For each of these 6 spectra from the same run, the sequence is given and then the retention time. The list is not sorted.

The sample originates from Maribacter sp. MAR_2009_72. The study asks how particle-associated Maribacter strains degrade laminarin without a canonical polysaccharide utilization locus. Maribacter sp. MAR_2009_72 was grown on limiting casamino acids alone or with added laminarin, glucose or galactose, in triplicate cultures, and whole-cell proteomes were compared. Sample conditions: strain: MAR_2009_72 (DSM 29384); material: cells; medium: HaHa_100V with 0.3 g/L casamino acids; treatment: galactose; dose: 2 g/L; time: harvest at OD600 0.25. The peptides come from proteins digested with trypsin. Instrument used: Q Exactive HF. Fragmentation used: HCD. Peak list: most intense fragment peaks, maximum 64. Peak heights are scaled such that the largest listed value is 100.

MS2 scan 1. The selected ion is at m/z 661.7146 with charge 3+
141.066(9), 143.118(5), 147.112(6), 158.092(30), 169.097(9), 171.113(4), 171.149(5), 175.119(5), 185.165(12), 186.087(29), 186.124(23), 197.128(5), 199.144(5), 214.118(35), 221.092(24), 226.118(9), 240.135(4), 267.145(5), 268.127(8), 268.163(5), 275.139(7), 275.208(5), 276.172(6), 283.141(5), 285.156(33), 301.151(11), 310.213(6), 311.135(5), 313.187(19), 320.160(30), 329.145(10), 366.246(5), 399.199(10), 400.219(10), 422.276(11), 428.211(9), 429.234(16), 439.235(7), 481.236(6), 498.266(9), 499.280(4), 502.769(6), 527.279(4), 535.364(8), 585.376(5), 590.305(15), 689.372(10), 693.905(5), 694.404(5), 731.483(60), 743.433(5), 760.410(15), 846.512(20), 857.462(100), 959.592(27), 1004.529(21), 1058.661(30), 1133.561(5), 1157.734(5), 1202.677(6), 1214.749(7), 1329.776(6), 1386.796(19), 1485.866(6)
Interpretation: NAVNVVGN[+0.9840]GVVIDPVIFKK
Conf.: 0.98
Assigned peaks:
141.066(9) [unknown], 143.118(5) [internal AV-CO], 147.112(6) [y(1)], 158.092(30) [a(2)], 169.097(9) [unknown], 171.113(4) [internal AV], 171.149(5) [internal VV-CO], 175.119(5) [unknown], 185.165(12) [unknown], 186.087(29) [b(2)], 186.124(23) [internal VN-CO], 197.128(5) [internal PV], 199.144(5) [internal VV], 214.118(35) [internal VN], 221.092(24) [unknown], 226.118(9) [unknown], 240.135(4) [unknown], 267.145(5) [b(3)-H2O], 268.127(8) [b(3)-NH3], 268.163(5) [unknown], 275.139(7) [unknown], 275.208(5) [y(2)], 276.172(6) [internal FK], 283.141(5) [unknown], 285.156(33) [b(3)], 301.151(11) [unknown], 310.213(6) [internal PVI], 311.135(5) [unknown], 313.187(19) [internal VNV], 320.160(30) [unknown], 329.145(10) [internal VGN[+0.9840]G], 366.246(5) [y(6)^2+], 399.199(10) [b(4)], 400.219(10) [unknown], 422.276(11) [y(3)], 428.211(9) [unknown], 429.234(16) [unknown], 439.235(7) [unknown], 481.236(6) [b(5)-NH3], 498.266(9) [b(5)], 499.280(4) [unknown], 502.769(6) [unknown], 527.279(4) [unknown], 535.364(8) [y(4)], 585.376(5) [internal PVIFK], 590.305(15) [unknown], 689.372(10) [unknown], 693.905(5) [y(13)^2+], 694.404(5) [y(13)^2+ iso1], 731.483(60) [y(6)], 743.433(5) [y(14)^2+], 760.410(15) [unknown], 846.512(20) [y(7)], 857.462(100) [unknown], 959.592(27) [y(8)], 1004.529(21) [unknown], 1058.661(30) [y(9)], 1133.561(5) [unknown], 1157.734(5) [y(10)], 1202.677(6) [unknown], 1214.749(7) [y(11)], 1329.776(6) [y(12)], 1386.796(19) [y(13)], 1485.866(6) [y(14)]
RT: 61.9 min

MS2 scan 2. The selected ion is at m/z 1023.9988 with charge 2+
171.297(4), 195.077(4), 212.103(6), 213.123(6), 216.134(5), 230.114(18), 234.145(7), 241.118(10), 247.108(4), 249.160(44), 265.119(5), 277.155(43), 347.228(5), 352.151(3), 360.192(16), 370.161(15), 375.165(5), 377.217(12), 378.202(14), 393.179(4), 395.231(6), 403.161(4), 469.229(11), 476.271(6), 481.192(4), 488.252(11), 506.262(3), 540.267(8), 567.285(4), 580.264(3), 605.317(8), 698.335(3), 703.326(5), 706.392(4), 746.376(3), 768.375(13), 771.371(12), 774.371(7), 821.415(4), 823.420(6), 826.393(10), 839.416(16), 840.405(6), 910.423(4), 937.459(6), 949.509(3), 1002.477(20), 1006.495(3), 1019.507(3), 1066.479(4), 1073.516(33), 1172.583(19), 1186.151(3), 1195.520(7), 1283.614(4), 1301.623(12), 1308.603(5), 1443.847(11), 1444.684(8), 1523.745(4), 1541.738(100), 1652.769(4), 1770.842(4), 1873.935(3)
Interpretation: LYTQPE[+14.0157]EVAYAYEELSK
Conf.: 0.90
Assigned peaks:
171.297(4) [unknown], 195.077(4) [unknown], 212.103(6) [internal TQ-H2O], 213.123(6) [internal PE[+14.0157]-CO], 216.134(5) [y(2)-H2O], 230.114(18) [internal TQ], 234.145(7) [y(2)], 241.118(10) [internal PE[+14.0157]], 247.108(4) [internal YT-H2O], 249.160(44) [a(2)], 265.119(5) [internal YT], 277.155(43) [b(2)], 347.228(5) [y(3)], 352.151(3) [internal PE[+14.0157]E-H2O], 360.192(16) [b(3)-H2O], 370.161(15) [internal PE[+14.0157]E], 375.165(5) [internal YTQ-H2O], 377.217(12) [unknown], 378.202(14) [b(3)], 393.179(4) [internal YTQ], 395.231(6) [unknown], 403.161(4) [unknown], 469.229(11) [internal PE[+14.0157]EV], 476.271(6) [y(4)], 481.192(4) [unknown], 488.252(11) [b(4)-H2O], 506.262(3) [b(4)], 540.267(8) [internal PE[+14.0157]EVA], 567.285(4) [unknown], 580.264(3) [unknown], 605.317(8) [y(5)], 698.335(3) [unknown], 703.326(5) [internal PE[+14.0157]EVAY], 706.392(4) [unknown], 746.376(3) [b(6)], 768.375(13) [y(6)], 771.371(12) [y(13)^2+], 774.371(7) [unknown], 821.415(4) [unknown], 823.420(6) [unknown], 826.393(10) [y(14)-H2O^2+], 839.416(16) [y(7)], 840.405(6) [unknown], 910.423(4) [unknown], 937.459(6) [unknown], 949.509(3) [unknown], 1002.477(20) [y(8)], 1006.495(3) [unknown], 1019.507(3) [unknown], 1066.479(4) [unknown], 1073.516(33) [y(9)], 1172.583(19) [y(10)], 1186.151(3) [unknown], 1195.520(7) [unknown], 1283.614(4) [y(11)-H2O], 1301.623(12) [y(11)], 1308.603(5) [unknown], 1443.847(11) [unknown], 1444.684(8) [y(12)], 1523.745(4) [unknown], 1541.738(100) [y(13)], 1652.769(4) [y(14)-NH3], 1770.842(4) [y(15)], 1873.935(3) [unknown]
RT: 66.9 min

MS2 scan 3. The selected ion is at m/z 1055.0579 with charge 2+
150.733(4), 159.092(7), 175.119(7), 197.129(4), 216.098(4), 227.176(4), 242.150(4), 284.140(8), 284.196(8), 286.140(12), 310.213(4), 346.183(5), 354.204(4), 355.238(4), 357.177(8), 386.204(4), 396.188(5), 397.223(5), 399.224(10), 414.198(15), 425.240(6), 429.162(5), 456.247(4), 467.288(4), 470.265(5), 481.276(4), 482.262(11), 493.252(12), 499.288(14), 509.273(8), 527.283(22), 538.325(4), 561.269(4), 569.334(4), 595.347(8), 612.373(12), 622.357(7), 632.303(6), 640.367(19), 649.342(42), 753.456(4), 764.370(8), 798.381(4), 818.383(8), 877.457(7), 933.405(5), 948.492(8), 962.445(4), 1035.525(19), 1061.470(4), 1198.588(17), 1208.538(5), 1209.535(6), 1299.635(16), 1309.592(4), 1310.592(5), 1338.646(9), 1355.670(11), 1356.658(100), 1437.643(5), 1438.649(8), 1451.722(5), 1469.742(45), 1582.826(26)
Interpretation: AGIDGLLIGTYSALN[+0.9840]GVFGNR
Conf.: 0.99
Assigned peaks:
150.733(4) [unknown], 159.092(7) [unknown], 175.119(7) [y(1)], 197.129(4) [unknown], 216.098(4) [unknown], 227.176(4) [internal LL], 242.150(4) [b(3)], 284.140(8) [unknown], 284.196(8) [internal GLL], 286.140(12) [internal GID], 310.213(4) [unknown], 346.183(5) [y(3)], 354.204(4) [unknown], 355.238(4) [unknown], 357.177(8) [b(4)], 386.204(4) [a(5)], 396.188(5) [b(5)-H2O], 397.223(5) [unknown], 399.224(10) [internal IDGL], 414.198(15) [b(5)], 425.240(6) [unknown], 429.162(5) [unknown], 456.247(4) [unknown], 467.288(4) [unknown], 470.265(5) [unknown], 481.276(4) [unknown], 482.262(11) [unknown], 493.252(12) [y(4)], 499.288(14) [a(6)], 509.273(8) [b(6)-H2O], 527.283(22) [b(6)], 538.325(4) [unknown], 561.269(4) [unknown], 569.334(4) [unknown], 595.347(8) [unknown], 612.373(12) [a(7)], 622.357(7) [b(7)-H2O], 632.303(6) [unknown], 640.367(19) [b(7)], 649.342(42) [y(6)], 753.456(4) [b(8)], 764.370(8) [y(7)], 798.381(4) [unknown], 818.383(8) [unknown], 877.457(7) [y(8)], 933.405(5) [unknown], 948.492(8) [y(9)], 962.445(4) [unknown], 1035.525(19) [y(10)], 1061.470(4) [unknown], 1198.588(17) [y(11)], 1208.538(5) [unknown], 1209.535(6) [unknown], 1299.635(16) [y(12)], 1309.592(4) [unknown], 1310.592(5) [unknown], 1338.646(9) [y(13)-H2O], 1355.670(11) [unknown], 1356.658(100) [y(13)], 1437.643(5) [unknown], 1438.649(8) [unknown], 1451.722(5) [y(14)-H2O], 1469.742(45) [y(14)], 1582.826(26) [y(15)]
RT: 82.3 min

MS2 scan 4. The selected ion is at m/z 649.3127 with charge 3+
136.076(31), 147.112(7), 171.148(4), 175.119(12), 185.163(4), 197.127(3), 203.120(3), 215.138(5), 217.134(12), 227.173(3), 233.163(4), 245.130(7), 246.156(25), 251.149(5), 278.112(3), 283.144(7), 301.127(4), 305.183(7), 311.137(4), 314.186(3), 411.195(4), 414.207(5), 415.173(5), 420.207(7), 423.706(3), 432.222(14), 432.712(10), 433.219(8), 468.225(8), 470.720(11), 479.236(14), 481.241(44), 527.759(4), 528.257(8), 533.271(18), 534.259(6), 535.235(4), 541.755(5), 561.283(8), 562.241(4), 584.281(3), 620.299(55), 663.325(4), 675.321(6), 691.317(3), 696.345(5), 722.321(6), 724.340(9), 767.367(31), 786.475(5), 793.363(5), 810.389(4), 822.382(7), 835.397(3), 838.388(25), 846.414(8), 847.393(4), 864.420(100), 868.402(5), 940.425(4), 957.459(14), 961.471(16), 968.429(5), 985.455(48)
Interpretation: FYLHYNFPPFSTGEAR
Conf.: 0.99
Assigned peaks:
136.076(31) [immonium Y], 147.112(7) [unknown], 171.148(4) [unknown], 175.119(12) [y(1)], 185.163(4) [unknown], 197.127(3) [unknown], 203.120(3) [unknown], 215.138(5) [unknown], 217.134(12) [internal FP-CO], 227.173(3) [unknown], 233.163(4) [unknown], 245.130(7) [internal FP], 246.156(25) [y(2)], 251.149(5) [internal LH], 278.112(3) [internal YN], 283.144(7) [a(2)], 301.127(4) [internal HY], 305.183(7) [unknown], 311.137(4) [b(2)], 314.186(3) [unknown], 411.195(4) [unknown], 414.207(5) [y(4)-H2O], 415.173(5) [internal HYN], 420.207(7) [unknown], 423.706(3) [y(8)-H2O^2+], 432.222(14) [y(4)], 432.712(10) [y(8)^2+], 433.219(8) [unknown], 468.225(8) [unknown], 470.720(11) [unknown], 479.236(14) [unknown], 481.241(44) [y(9)^2+], 527.759(4) [unknown], 528.257(8) [internal LHYN], 533.271(18) [y(5)], 534.259(6) [unknown], 535.235(4) [unknown], 541.755(5) [b(8)^2+], 561.283(8) [b(4)], 562.241(4) [internal HYNF], 584.281(3) [unknown], 620.299(55) [y(6)], 663.325(4) [unknown], 675.321(6) [unknown], 691.317(3) [unknown], 696.345(5) [a(5)], 722.321(6) [unknown], 724.340(9) [b(5)], 767.367(31) [y(7)], 786.475(5) [unknown], 793.363(5) [unknown], 810.389(4) [a(6)], 822.382(7) [unknown], 835.397(3) [unknown], 838.388(25) [b(6)], 846.414(8) [y(8)-H2O], 847.393(4) [y(8)-NH3], 864.420(100) [y(8)], 868.402(5) [unknown], 940.425(4) [unknown], 957.459(14) [a(7)], 961.471(16) [y(9)], 968.429(5) [b(7)-NH3], 985.455(48) [b(7)]
RT: 63.0 min

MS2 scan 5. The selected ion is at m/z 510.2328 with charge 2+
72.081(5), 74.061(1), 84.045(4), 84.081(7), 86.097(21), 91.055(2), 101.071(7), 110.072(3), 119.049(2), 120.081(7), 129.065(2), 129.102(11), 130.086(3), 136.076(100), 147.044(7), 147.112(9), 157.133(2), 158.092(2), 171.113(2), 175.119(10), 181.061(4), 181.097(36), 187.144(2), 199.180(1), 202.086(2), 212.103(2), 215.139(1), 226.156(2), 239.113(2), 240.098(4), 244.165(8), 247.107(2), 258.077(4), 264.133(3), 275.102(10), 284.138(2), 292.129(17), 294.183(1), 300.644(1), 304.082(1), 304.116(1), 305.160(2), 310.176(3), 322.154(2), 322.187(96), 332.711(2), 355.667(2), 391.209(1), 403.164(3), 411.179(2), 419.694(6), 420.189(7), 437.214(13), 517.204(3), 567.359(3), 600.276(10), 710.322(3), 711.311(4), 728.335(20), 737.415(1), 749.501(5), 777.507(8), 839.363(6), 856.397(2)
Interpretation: YQQYN[+0.9840]FR
Conf.: 0.99
Assigned peaks:
72.081(5) [unknown], 74.061(1) [unknown], 84.045(4) [immonium Q-NH3], 84.081(7) [unknown], 86.097(21) [unknown], 91.055(2) [unknown], 101.071(7) [immonium Q], 110.072(3) [unknown], 119.049(2) [unknown], 120.081(7) [immonium F], 129.065(2) [unknown], 129.102(11) [unknown], 130.086(3) [unknown], 136.076(100) [immonium Y], 147.044(7) [unknown], 147.112(9) [unknown], 157.133(2) [unknown], 158.092(2) [y(1)-NH3], 171.113(2) [unknown], 175.119(10) [y(1)], 181.061(4) [unknown], 181.097(36) [unknown], 187.144(2) [unknown], 199.180(1) [unknown], 202.086(2) [unknown], 212.103(2) [unknown], 215.139(1) [unknown], 226.156(2) [unknown], 239.113(2) [unknown], 240.098(4) [unknown], 244.165(8) [unknown], 247.107(2) [unknown], 258.077(4) [unknown], 264.133(3) [a(2)], 275.102(10) [b(2)-NH3], 284.138(2) [unknown], 292.129(17) [b(2)], 294.183(1) [unknown], 300.644(1) [y(4)^2+], 304.082(1) [unknown], 304.116(1) [unknown], 305.160(2) [y(2)-NH3], 310.176(3) [unknown], 322.154(2) [unknown], 322.187(96) [y(2)], 332.711(2) [unknown], 355.667(2) [unknown], 391.209(1) [unknown], 403.164(3) [b(3)-NH3], 411.179(2) [unknown], 419.694(6) [unknown], 420.189(7) [b(3)], 437.214(13) [y(3)], 517.204(3) [unknown], 567.359(3) [unknown], 600.276(10) [y(4)], 710.322(3) [unknown], 711.311(4) [y(5)-NH3], 728.335(20) [y(5)], 737.415(1) [unknown], 749.501(5) [unknown], 777.507(8) [unknown], 839.363(6) [y(6)-NH3], 856.397(2) [y(6)]
RT: 33.0 min

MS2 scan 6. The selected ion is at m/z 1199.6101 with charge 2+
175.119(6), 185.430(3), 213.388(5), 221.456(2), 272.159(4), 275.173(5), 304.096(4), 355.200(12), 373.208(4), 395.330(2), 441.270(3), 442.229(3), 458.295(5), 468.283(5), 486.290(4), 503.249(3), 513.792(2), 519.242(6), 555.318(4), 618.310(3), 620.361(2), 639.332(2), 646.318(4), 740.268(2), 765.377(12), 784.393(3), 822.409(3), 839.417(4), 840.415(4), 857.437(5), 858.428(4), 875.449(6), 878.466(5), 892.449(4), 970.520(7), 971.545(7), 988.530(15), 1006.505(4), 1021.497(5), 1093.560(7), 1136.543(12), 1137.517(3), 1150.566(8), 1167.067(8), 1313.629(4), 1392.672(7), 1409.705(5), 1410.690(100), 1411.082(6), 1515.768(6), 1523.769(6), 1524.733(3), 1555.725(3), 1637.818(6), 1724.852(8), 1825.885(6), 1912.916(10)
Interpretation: TGITLSTSNIPYGSQLFVEN[+0.9840]GAK
Conf.: 0.98
Assigned peaks:
175.119(6) [unknown], 185.430(3) [unknown], 213.388(5) [unknown], 221.456(2) [unknown], 272.159(4) [b(3)], 275.173(5) [y(3)], 304.096(4) [unknown], 355.200(12) [b(4)-H2O], 373.208(4) [b(4)], 395.330(2) [unknown], 441.270(3) [unknown], 442.229(3) [unknown], 458.295(5) [a(5)], 468.283(5) [b(5)-H2O], 486.290(4) [b(5)], 503.249(3) [unknown], 513.792(2) [unknown], 519.242(6) [y(5)], 555.318(4) [b(6)-H2O], 618.310(3) [y(6)], 620.361(2) [unknown], 639.332(2) [unknown], 646.318(4) [internal PYGSQL], 740.268(2) [unknown], 765.377(12) [y(7)], 784.393(3) [unknown], 822.409(3) [unknown], 839.417(4) [unknown], 840.415(4) [unknown], 857.437(5) [b(9)-H2O], 858.428(4) [b(9)-NH3], 875.449(6) [b(9)], 878.466(5) [y(8)], 892.449(4) [unknown], 970.520(7) [b(10)-H2O], 971.545(7) [unknown], 988.530(15) [b(10)], 1006.505(4) [y(9)], 1021.497(5) [unknown], 1093.560(7) [y(10)], 1136.543(12) [unknown], 1137.517(3) [unknown], 1150.566(8) [y(11)], 1167.067(8) [unknown], 1313.629(4) [y(12)], 1392.672(7) [y(13)-H2O], 1409.705(5) [unknown], 1410.690(100) [y(13)], 1411.082(6) [unknown], 1515.768(6) [unknown], 1523.769(6) [y(14)], 1524.733(3) [unknown], 1555.725(3) [unknown], 1637.818(6) [y(15)], 1724.852(8) [y(16)], 1825.885(6) [y(17)], 1912.916(10) [y(18)]
RT: 67.5 min